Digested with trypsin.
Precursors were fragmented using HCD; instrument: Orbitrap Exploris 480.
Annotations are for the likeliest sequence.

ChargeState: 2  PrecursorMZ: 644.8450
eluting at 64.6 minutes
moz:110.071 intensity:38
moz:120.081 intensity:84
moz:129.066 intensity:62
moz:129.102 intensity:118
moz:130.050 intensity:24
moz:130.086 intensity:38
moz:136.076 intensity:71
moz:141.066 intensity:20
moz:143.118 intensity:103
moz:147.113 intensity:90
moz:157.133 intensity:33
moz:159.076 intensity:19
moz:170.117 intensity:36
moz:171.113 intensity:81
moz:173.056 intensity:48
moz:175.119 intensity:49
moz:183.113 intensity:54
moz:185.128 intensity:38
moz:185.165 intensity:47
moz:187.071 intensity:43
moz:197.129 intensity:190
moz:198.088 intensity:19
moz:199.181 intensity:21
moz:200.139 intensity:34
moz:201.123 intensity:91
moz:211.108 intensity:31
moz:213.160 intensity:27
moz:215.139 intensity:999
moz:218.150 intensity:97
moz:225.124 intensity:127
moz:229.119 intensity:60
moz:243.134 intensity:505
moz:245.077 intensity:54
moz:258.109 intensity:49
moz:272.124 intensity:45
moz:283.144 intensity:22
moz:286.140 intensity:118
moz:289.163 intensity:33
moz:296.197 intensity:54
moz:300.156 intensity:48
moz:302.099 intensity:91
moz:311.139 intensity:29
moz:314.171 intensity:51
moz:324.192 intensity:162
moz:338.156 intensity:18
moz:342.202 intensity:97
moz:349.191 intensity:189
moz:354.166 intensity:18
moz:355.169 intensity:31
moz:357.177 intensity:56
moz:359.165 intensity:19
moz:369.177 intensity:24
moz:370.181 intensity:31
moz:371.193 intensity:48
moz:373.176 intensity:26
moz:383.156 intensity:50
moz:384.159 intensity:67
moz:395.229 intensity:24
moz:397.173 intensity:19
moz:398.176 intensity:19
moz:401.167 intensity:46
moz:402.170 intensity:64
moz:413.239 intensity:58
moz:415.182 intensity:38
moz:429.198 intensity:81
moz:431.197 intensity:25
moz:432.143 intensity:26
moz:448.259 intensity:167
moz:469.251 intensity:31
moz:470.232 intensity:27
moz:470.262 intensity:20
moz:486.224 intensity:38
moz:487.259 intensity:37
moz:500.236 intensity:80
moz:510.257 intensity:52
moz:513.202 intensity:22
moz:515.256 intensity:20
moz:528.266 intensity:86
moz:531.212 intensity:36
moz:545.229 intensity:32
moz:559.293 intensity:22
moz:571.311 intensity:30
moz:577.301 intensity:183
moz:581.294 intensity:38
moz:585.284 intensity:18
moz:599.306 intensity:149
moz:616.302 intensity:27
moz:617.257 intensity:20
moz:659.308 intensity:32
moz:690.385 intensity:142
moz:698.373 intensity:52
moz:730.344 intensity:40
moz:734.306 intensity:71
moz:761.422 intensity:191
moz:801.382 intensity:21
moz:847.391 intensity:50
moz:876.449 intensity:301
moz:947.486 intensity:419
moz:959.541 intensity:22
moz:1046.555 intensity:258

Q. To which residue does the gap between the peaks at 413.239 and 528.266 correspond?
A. That is a gap of 115.027, so it matches aspartate (D) (residue mass 115.027).

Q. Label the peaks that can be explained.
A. y_1 = 147.113, y_2 = 218.150, y_3 = 349.191, y_4 = 448.259, y_5 = 577.301, y_6 = 690.385, y_7 = 761.422, y_8 = 876.449, y_9 = 947.486, y_10 = 1046.555, b_2 = 243.134, b_3 = 342.202, b_4 = 413.239, b_5 = 528.266, b_6 = 599.306, y_1-H2O = 129.102, y_1-NH3 = 130.086, y_2-H2O = 200.139, y_2-NH3 = 201.123, y_5-H2O = 559.293, b_2-H2O = 225.124, b_3-H2O = 324.192, b_4-H2O = 395.229, b_5-H2O = 510.257, b_6-H2O = 581.294, a_2 = 215.139, a_6 = 571.311, internal VA-CO = 143.118, internal AI-CO = 157.133, internal AD-CO = 159.076, internal VA = 171.113, internal AI = 185.128, internal IV-CO = 185.165, internal AD = 187.071, internal EV-H2O = 211.108, internal IV = 213.160, internal EV = 229.119, internal ADA = 258.109, internal VAD = 286.140, internal DAI = 300.156, internal AIE = 314.171, internal VADA = 357.177, internal ADAI = 371.193, internal DAIE = 429.198, internal EVMA = 431.197

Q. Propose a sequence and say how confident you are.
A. EIVADAIEVMAK
P(correct): 0.99

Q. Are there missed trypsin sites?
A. Missed sites: 0.

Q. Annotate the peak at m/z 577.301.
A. m/z 577.301: y_5, the last 5 residues (EVMAK), charge 1+.

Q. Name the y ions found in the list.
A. y1, y2, y3, y4, y5, y6, y7, y8, y9 and y10.